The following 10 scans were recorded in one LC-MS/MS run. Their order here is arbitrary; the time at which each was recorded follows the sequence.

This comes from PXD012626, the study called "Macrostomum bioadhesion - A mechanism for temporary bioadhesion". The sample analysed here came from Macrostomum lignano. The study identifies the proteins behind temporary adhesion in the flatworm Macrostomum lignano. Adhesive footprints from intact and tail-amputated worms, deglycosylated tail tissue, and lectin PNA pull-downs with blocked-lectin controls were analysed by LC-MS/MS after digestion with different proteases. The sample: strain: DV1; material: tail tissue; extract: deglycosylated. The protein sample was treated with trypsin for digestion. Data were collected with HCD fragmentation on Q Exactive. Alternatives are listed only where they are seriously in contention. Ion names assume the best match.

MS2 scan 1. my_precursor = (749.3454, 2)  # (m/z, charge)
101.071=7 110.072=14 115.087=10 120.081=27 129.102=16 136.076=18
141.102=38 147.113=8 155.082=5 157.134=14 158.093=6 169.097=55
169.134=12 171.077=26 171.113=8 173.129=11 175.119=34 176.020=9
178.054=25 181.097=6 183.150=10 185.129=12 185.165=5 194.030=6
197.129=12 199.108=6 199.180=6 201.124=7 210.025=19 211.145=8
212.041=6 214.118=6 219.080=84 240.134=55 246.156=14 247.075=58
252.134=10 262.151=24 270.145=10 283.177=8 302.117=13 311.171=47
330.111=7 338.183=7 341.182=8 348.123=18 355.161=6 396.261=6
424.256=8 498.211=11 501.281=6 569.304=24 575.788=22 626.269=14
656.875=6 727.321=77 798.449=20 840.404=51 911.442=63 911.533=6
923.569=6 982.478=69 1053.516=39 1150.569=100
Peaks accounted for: 175.119 (y1 +R); 338.183 (y2 +Y); 498.211 (y3 +C[+57.0215]); 626.269 (y4 +Q); 727.321 (y5 +T); 840.404 (y6 +I); 911.442 (y7 +A); 982.478 (y8 +A); 1053.516 (y9 +A); 1150.569 (y10 +P); 575.788 (y10++); 247.075 (b2 +DM); 348.123 (b3 +T); 158.093 (y1-NH3); 330.111 (b3-H2O); 219.080 (a2); 141.102 (int. PA-CO); 157.134 (int. AI-CO); 169.097 (int. PA); 171.113 (int. TP-CO); 181.097 (int. TP-H2O); 185.129 (int. AI); 199.108 (int. TP); 214.118 (int. AAA); 240.134 (int. PAA); 252.134 (int. TPA-H2O); 270.145 (int. TPA); 311.171 (int. PAAA); 341.182 (int. TPAA); 424.256 (int. PAAAI); 101.071 (imm Q); 136.076 (imm Y)
First choice: DMTPAAAITQC[+57.0215]YR [secure]
tR = 39.3 min

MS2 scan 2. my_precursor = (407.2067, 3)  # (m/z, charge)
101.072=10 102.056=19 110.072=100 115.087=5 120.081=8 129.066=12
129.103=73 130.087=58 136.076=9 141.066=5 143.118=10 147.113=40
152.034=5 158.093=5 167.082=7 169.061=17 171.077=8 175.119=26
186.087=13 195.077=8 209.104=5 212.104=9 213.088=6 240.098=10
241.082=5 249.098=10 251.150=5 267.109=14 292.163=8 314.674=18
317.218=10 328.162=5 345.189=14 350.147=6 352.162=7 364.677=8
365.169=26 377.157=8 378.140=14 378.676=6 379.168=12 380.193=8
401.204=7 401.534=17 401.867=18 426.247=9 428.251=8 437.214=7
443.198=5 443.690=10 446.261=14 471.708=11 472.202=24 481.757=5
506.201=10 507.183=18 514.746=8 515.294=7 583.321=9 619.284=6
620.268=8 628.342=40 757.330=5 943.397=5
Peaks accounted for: 147.113 (y1 +K); 317.218 (y3 +GI); 446.261 (y4 +E); 583.321 (y5 +H); 292.163 (y5++); 481.757 (y8++ +HEL); 129.103 (y1-H2O); 130.087 (y1-NH3); 428.251 (y4-H2O); 240.098 (b2-H2O); 241.082 (b2-NH3); 377.157 (b3-H2O); 378.140 (b3-NH3); 506.201 (b4-H2O); 507.183 (b4-NH3); 619.284 (b5-H2O); 620.268 (b5-NH3); 757.330 (b6-NH3); 378.676 (b6-H2O++); 379.168 (b6-NH3++); 443.198 (b7-H2O++); 443.690 (b7-NH3++); 943.397 (b8-NH3); 471.708 (b8-H2O++); 472.202 (b8-NH3++); 101.072 (a1); 401.204 (precursor-H2O+++); 401.534 (precursor-NH3+++); 249.098 (int. EH-H2O); 251.150 (int. LH); 267.109 (int. EH); 380.193 (int. HEL); 437.214 (int. LHEG); 102.056 (imm E); 110.072 (imm H); 401.867 (precursor-NH3+++ 13C)
First choice: QEHELHEGIK [secure]
tR = 17.2 min

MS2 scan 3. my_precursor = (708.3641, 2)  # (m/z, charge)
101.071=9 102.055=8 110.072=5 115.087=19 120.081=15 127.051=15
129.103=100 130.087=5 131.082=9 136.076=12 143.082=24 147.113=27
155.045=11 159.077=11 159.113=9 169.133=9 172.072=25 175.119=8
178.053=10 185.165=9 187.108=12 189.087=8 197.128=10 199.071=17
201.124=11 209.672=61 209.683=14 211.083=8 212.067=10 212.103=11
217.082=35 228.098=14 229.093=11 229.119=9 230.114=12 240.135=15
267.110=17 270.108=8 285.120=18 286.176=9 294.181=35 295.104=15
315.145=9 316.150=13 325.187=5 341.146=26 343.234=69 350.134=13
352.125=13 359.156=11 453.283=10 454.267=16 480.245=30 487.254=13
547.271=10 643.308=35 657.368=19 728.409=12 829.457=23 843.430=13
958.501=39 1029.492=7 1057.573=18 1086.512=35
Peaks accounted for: 147.113 (y1 +K); 343.234 (y3 +PV); 657.368 (y5 +WQ); 728.409 (y6 +A); 829.457 (y7 +T); 958.501 (y8 +E); 1057.573 (y9 +V); 143.082 (b2 +AA); 230.114 (b3 +S); 359.156 (b4 +E); 129.103 (y1-H2O); 130.087 (y1-NH3); 453.283 (y4-H2O); 454.267 (y4-NH3); 212.103 (b3-H2O); 341.146 (b4-H2O); 115.087 (a2); 316.150 (int. SEV); 325.187 (int. QPV); 101.071 (imm Q); 102.055 (imm E)
First choice: AASEVETAWQPVK [secure]
tR = 35.9 min

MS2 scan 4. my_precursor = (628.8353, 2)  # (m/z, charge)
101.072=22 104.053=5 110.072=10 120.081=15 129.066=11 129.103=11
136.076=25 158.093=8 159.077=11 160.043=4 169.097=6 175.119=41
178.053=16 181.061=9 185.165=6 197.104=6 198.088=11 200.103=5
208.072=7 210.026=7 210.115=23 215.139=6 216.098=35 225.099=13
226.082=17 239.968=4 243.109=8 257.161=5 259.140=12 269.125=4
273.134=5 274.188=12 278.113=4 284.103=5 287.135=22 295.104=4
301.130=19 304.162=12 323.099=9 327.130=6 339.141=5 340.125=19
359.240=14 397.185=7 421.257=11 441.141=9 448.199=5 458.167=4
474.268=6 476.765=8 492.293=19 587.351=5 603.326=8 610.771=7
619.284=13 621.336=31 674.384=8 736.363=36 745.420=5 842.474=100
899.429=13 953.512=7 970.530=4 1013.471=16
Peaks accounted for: 175.119 (y1 +R); 359.240 (y3 +AL); 474.268 (y4 +D); 587.351 (y5 +L); 674.384 (y6 +S); 745.420 (y7 +A); 842.474 (y8 +P); 970.530 (y9 +Q); 159.077 (b2 +TG); 216.098 (b3 +G); 287.135 (b4 +A); 158.093 (y1-NH3); 953.512 (y9-NH3); 476.765 (y9-H2O++); 198.088 (b3-H2O); 269.125 (b4-H2O); 397.185 (b5-H2O); 259.140 (a4); 101.072 (imm Q)
First choice: TGGAQPASLDALR [secure]
Probable co-eluting peptide: QNNYDEAFVR (2+), giving 243.109 (b2); 274.188 (y2); 421.257 (y3); 492.293 (y4); 621.336 (y5); 736.363 (y6); 899.429 (y7); 1013.471 (y8)
tR = 32.9 min

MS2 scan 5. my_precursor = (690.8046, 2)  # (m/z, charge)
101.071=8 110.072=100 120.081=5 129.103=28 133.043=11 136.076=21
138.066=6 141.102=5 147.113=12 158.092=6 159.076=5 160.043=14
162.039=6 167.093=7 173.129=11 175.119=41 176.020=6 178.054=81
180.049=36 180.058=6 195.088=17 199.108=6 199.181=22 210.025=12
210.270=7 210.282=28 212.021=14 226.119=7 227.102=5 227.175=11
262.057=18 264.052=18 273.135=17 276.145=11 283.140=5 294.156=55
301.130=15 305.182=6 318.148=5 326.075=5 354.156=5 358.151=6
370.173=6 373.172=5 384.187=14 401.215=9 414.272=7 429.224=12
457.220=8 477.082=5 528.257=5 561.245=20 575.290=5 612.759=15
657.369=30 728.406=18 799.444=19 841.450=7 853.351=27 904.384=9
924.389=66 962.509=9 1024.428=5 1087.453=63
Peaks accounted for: 175.119 (y1 +R); 401.215 (y3 +PE); 561.245 (y4 +C[+57.0215]); 853.351 (y6 +YE); 924.389 (y7 +A); 1087.453 (y8 +Y); 612.759 (y9++ +H); 294.156 (b3 +VGH); 457.220 (b4 +Y); 528.257 (b5 +A); 158.092 (y1-NH3); 384.187 (y3-NH3); 276.145 (b3-H2O); 129.103 (a2); 429.224 (a4); 167.093 (int. GH-CO); 195.088 (int. GH); 199.108 (int. PE-CO); 227.102 (int. PE); 273.135 (int. HY-CO); 301.130 (int. HY); 358.151 (int. GHY); 110.072 (imm H); 133.043 (imm C(cam)); 136.076 (imm Y)
First choice: VGHYAYEC[+57.0215]PER [secure]
tR = 23.3 min

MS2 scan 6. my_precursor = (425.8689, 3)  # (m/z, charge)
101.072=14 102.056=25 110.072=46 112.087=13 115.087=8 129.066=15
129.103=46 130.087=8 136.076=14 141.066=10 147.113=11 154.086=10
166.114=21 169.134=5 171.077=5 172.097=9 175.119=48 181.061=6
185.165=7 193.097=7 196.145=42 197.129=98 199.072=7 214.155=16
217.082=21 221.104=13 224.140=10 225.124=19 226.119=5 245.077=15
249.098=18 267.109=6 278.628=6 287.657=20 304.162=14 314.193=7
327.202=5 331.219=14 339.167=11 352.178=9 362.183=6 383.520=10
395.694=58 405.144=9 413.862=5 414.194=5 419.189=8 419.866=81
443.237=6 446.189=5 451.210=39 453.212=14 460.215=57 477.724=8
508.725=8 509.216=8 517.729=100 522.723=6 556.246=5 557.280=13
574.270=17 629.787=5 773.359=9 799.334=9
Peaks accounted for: 175.119 (y1 +R); 331.219 (y2 +R); 166.114 (y2++); 287.657 (y4++ +NE); 352.178 (y5++ +E); 395.694 (y6++ +S); 460.215 (y7++ +E); 517.729 (y8++ +D); 574.270 (y9++ +L); 314.193 (y2-NH3); 443.237 (y3-NH3); 557.280 (y4-NH3); 773.359 (y6-NH3); 451.210 (y7-H2O++); 508.725 (y8-H2O++); 509.216 (y8-NH3++); 224.140 (b2-H2O); 225.124 (b2-NH3); 339.167 (b3-H2O); 101.072 (a1); 214.155 (a2); 419.866 (precursor-H2O+++); 199.072 (int. ES-H2O); 217.082 (int. ES); 245.077 (int. DE); 102.056 (imm E); 112.087 (imm R-NH3)
First choice: QLDESENERR [secure]
tR = 15.3 min

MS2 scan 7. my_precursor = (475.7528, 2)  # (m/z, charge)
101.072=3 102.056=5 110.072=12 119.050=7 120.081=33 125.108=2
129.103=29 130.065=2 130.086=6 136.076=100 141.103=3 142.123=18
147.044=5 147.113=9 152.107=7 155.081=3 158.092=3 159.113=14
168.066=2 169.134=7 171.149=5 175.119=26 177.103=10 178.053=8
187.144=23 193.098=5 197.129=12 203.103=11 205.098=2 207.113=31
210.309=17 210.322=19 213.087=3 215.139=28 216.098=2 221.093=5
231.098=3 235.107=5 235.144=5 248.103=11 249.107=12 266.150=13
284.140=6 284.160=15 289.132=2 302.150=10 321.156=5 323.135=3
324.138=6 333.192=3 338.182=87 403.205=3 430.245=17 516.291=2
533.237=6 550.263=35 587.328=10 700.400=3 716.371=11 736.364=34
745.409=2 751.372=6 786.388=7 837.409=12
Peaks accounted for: 175.119 (y1 +R); 338.182 (y2 +Y); 550.263 (y4 +PD); 736.364 (y6 +SV); 837.409 (y7 +T); 215.139 (b2 +LT); 158.092 (y1-NH3); 321.156 (y2-NH3); 533.237 (y4-NH3); 197.129 (b2-H2O); 284.160 (b3-H2O); 187.144 (a2); 213.087 (int. PD); 136.076 (imm Y)
First choice: LTSVPDYR [secure]
tR = 27.8 min

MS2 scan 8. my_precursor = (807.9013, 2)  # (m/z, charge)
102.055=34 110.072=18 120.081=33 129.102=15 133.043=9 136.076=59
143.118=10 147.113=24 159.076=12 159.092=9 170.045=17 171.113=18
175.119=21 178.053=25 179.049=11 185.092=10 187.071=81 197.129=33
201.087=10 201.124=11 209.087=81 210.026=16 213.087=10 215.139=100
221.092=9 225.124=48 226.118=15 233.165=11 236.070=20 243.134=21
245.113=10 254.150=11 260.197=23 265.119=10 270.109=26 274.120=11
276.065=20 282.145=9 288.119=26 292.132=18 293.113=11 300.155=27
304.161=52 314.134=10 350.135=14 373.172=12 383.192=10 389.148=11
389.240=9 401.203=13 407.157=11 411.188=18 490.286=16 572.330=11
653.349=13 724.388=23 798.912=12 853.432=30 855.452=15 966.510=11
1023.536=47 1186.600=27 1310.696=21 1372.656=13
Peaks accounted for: 147.113 (y1 +K); 260.197 (y2 +I); 389.240 (y3 +E); 490.286 (y4 +T); 653.349 (y5 +Y); 724.388 (y6 +A); 853.432 (y7 +E); 966.510 (y8 +L); 1023.536 (y9 +G); 1186.600 (y10 +Y); 1372.656 (y12 +GE); 243.134 (b2 +EL); 300.155 (b3 +G); 129.102 (y1-H2O); 225.124 (b2-H2O); 282.145 (b3-H2O); 411.188 (b4-H2O); 102.055 (a1); 215.139 (a2); 350.135 (int. GEY); 407.157 (int. GEYG); 136.076 (imm Y)
First choice: ELGEYGLEAYTEIK [secure]
tR = 47.7 min

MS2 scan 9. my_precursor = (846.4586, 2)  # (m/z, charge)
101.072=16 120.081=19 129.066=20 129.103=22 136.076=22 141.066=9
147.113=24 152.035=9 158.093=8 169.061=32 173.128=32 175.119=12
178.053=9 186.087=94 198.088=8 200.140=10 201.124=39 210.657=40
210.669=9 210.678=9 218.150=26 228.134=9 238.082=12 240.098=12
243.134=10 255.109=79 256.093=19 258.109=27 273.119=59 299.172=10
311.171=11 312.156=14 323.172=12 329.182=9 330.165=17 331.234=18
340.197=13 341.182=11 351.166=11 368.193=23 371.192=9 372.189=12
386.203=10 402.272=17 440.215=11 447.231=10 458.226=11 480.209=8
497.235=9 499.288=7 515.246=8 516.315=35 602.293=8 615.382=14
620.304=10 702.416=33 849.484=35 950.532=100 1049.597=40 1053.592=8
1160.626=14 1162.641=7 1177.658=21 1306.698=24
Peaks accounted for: 147.113 (y1 +K); 218.150 (y2 +A); 331.234 (y3 +L); 402.272 (y4 +A); 516.315 (y5 +N); 615.382 (y6 +V); 702.416 (y7 +S); 849.484 (y8 +F); 950.532 (y9 +T); 1049.597 (y10 +V); 1177.658 (y11 +Q); 1306.698 (y12 +E); 186.087 (b2 +GQ); 273.119 (b3 +S); 386.203 (b4 +L); 515.246 (b5 +E); 129.103 (y1-H2O); 200.140 (y2-H2O); 201.124 (y2-NH3); 499.288 (y5-NH3); 1160.626 (y11-NH3); 169.061 (b2-NH3); 255.109 (b3-H2O); 256.093 (b3-NH3); 368.193 (b4-H2O); 497.235 (b5-H2O); 158.093 (a2); 228.134 (int. QV); 240.098 (int. EQ-H2O); 243.134 (int. LE); 258.109 (int. EQ); 299.172 (int. NAL); 311.171 (int. QSL-H2O); 312.156 (int. SLE-H2O); 329.182 (int. QSL); 330.165 (int. SLE); 371.192 (int. LEQ); 372.189 (int. SVNA); 458.226 (int. QSLE); 101.072 (imm Q); 120.081 (imm F)
First choice: GQSLEQVTFSVNALAK [probable]
tR = 47.8 min

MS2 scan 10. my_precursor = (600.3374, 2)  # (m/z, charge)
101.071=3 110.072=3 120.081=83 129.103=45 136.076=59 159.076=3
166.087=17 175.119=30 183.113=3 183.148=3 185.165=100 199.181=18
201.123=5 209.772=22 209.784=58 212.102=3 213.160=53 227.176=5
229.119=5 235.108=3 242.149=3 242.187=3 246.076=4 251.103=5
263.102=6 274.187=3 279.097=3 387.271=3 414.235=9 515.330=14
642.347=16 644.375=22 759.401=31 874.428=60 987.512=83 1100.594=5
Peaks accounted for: 175.119 (y1 +R); 274.187 (y2 +V); 387.271 (y3 +I); 515.330 (y4 +Q); 644.375 (y5 +E); 759.401 (y6 +D); 874.428 (y7 +D); 987.512 (y8 +L); 1100.594 (y9 +L); 213.160 (b2 +VL); 185.165 (a2); 199.181 (int. LL-CO); 201.123 (int. LD-CO); 227.176 (int. LL); 229.119 (int. LD); 242.149 (int. QI); 101.071 (imm Q)
First choice: VLLDDEQIVR [secure]
tR = 38.6 min